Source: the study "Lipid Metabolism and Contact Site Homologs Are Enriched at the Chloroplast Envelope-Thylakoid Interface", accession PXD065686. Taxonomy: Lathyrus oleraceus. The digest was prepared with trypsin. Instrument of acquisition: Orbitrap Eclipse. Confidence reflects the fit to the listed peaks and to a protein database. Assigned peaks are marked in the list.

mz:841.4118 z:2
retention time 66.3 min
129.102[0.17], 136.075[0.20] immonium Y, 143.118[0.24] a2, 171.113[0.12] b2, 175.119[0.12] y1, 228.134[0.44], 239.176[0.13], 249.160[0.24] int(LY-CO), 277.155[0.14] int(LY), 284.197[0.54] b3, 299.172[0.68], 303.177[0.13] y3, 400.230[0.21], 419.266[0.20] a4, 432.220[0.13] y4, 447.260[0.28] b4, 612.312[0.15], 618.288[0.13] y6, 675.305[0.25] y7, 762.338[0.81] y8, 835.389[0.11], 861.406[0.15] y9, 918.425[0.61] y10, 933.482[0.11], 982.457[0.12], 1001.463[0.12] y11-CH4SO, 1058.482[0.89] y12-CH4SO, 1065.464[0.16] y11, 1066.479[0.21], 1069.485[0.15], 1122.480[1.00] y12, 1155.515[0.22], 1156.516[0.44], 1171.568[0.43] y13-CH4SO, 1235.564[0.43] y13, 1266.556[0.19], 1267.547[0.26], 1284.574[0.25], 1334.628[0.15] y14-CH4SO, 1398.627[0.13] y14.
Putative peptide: GILYLGM[+15.9949]GVSGGEEGAR
Est. probability: 50%
Competing matches: GLLYLGM[+15.9949]GVSGGEEGAR, 50%
The I/L forms fit the peaks equally well.